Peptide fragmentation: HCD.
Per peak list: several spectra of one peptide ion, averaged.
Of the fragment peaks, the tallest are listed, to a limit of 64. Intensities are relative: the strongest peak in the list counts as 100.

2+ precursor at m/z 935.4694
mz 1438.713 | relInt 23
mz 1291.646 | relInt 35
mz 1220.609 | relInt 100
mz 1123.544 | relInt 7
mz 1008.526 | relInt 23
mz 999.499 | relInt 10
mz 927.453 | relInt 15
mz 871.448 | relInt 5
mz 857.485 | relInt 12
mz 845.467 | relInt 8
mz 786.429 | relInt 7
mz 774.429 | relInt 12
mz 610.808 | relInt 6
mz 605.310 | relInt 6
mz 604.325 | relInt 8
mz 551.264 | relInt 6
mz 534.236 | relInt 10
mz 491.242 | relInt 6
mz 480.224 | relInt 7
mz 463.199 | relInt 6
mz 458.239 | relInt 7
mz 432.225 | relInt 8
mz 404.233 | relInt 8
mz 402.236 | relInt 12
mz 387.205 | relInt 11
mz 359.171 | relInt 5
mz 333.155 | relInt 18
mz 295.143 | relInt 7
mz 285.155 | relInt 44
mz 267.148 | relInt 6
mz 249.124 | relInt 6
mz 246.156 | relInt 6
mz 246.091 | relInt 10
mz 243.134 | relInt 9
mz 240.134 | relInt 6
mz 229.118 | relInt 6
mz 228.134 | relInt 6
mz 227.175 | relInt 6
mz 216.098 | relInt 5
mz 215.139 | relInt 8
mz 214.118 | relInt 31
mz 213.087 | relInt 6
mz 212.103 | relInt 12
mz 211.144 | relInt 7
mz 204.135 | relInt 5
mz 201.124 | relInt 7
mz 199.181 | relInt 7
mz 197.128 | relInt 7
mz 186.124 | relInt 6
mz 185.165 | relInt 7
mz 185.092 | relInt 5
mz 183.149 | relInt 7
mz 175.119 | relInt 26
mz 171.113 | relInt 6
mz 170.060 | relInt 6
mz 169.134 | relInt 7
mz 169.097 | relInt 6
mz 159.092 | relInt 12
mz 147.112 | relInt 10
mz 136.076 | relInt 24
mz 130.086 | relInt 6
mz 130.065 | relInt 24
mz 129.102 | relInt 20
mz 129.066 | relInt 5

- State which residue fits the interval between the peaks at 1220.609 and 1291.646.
  The spacing of 71.037 matches alanine (A), whose residue mass is 71.037.

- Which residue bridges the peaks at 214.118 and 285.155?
  Gap: 71.037 | Match: alanine (A) | Residue mass: 71.037

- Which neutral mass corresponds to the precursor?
  In daltons, 1868.924, from (m/z − 1.00728) × 2.

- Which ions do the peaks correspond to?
  129.066 -> AG internal, 136.076 -> imm Y, 169.097 -> AP internal, 171.113 -> GI internal, 175.119 -> y1, 185.092 -> PD-CO internal, 186.124 -> a2, 199.181 -> II-CO internal, 213.087 -> PD internal, 214.118 -> b2, 227.175 -> II internal, 267.148 -> b3-H2O, 285.155 -> b3, 295.143 -> FF internal, 333.155 -> NAF internal, 404.233 -> a4, 432.225 -> b4, 480.224 -> NAFF internal, 491.242 -> y4, 604.325 -> y5, 610.808 -> y11^2, 774.429 -> y7, 845.467 -> y8, 1008.526 -> y9, 1220.609 -> y11, 1291.646 -> y12, 1438.713 -> y13

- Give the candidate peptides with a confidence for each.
  1) VNAFFAPDYAGIIQGMR	secure, 99%

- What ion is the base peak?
  The peak at m/z 1220.609 comes from y11, that is, the last 11 residues (PDYAGIIQGMR), charge 1+.

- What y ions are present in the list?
  y1, y4, y5, y7, y8, y9, y11, y12 and y13.

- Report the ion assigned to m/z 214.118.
  At m/z 214.118 the ion is b2, which denotes the first 2 residues (VN), charge 1+.

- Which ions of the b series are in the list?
  b2, b3 and b4.